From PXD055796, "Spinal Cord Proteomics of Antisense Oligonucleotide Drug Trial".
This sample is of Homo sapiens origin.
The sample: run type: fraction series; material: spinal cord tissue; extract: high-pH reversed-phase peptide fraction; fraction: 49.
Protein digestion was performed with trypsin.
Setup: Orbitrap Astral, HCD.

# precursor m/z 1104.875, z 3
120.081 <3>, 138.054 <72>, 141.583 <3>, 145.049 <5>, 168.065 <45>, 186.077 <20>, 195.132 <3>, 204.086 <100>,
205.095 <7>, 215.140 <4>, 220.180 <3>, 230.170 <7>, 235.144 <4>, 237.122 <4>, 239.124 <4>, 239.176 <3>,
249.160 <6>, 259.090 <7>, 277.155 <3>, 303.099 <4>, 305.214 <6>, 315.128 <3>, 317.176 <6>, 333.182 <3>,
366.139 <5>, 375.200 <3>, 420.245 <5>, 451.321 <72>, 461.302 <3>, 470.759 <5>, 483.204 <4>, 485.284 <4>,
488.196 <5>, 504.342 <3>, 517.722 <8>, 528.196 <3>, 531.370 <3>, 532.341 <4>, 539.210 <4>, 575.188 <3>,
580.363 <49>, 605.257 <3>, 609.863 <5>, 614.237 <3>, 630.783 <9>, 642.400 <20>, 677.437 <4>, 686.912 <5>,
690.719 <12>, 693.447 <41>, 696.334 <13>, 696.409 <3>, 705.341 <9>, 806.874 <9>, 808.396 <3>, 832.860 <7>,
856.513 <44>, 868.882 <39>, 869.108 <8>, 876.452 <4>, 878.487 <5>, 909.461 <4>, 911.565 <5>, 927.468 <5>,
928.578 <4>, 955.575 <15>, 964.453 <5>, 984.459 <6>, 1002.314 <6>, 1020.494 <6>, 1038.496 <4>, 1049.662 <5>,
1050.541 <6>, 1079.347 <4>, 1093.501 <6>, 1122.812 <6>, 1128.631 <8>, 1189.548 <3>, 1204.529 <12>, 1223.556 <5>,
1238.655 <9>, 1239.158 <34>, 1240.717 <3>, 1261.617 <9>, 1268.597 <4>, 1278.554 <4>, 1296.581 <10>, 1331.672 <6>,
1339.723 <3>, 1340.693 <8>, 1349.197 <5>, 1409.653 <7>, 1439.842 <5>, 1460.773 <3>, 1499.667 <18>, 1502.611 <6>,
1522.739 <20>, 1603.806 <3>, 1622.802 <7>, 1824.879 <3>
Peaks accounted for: ox HexNAc fragment 138.054, ox HexNAc-2H2O 168.065, ox HexNAc-H2O 186.077, ox HexNAc 204.086, internal YL-CO 249.160, internal YL 277.155, tag ion 305.214, ox HexHexNAc 366.139, b1 420.245, y1 451.321, ox Hex2HexNAc 528.196, y2 580.363, y3 693.447, y4 856.513, y5 955.575, b6 964.453, b7 1093.501, b8-NH3 1189.548, Y1^2 1239.158, Y2^2 1340.693, y9 1439.842
Putative IDs:
  (+304.21)-DNATEEEILVYLEK(+304.21) plus an N-glycan near 1038 Da; its composition is open (0.90)